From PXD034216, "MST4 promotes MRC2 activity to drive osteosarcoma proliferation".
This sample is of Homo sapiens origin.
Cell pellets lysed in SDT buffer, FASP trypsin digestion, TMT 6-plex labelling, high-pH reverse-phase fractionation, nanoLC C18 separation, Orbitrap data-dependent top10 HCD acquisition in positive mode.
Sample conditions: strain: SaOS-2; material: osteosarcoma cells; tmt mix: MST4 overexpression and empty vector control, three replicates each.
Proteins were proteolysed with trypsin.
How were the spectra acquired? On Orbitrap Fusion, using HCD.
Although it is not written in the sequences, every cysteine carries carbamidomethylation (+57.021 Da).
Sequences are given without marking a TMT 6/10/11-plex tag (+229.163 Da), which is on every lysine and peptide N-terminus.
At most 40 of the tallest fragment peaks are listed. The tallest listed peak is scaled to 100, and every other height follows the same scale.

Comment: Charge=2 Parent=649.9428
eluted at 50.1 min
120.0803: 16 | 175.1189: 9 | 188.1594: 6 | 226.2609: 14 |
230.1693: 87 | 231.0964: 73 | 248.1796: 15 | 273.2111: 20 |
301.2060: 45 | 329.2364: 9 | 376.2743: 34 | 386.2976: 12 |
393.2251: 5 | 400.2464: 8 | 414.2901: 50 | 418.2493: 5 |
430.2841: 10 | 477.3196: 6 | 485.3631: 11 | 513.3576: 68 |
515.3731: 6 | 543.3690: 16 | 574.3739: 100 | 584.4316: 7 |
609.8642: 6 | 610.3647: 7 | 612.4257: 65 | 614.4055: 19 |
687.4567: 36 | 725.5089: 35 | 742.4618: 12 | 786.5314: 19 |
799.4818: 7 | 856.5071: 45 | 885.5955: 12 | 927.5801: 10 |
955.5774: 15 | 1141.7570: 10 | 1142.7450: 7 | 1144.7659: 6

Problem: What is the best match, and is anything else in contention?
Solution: ALVVLPTK 99%

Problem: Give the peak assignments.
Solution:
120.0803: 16 [?] | 175.1189: 9 [?] | 188.1594: 6 [?] | 226.2609: 14 [?] |
230.1693: 87 [tag ion] | 231.0964: 73 [?] | 248.1796: 15 [?] | 273.2111: 20 [a1] |
301.2060: 45 [b1] | 329.2364: 9 [?] | 376.2743: 34 [y1] | 386.2976: 12 [a2] |
393.2251: 5 [?] | 400.2464: 8 [?] | 414.2901: 50 [b2] | 418.2493: 5 [?] |
430.2841: 10 [?] | 477.3196: 6 [y2] | 485.3631: 11 [a3] | 513.3576: 68 [b3] |
515.3731: 6 [?] | 543.3690: 16 [?] | 574.3739: 100 [y3] | 584.4316: 7 [a4] |
609.8642: 6 [?] | 610.3647: 7 [?] | 612.4257: 65 [b4] | 614.4055: 19 [?] |
687.4567: 36 [y4] | 725.5089: 35 [b5] | 742.4618: 12 [?] | 786.5314: 19 [y5] |
799.4818: 7 [?] | 856.5071: 45 [?] | 885.5955: 12 [y6] | 927.5801: 10 [?] |
955.5774: 15 [?] | 1141.7570: 10 [?] | 1142.7450: 7 [?] | 1144.7659: 6 [?]

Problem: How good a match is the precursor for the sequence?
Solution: The error is -2.2 ppm, given a calculated m/z of 649.9442.

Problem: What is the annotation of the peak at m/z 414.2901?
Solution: The peak at m/z 414.2901 belongs to b2, i.e. the first 2 residues (AL), charge 1+.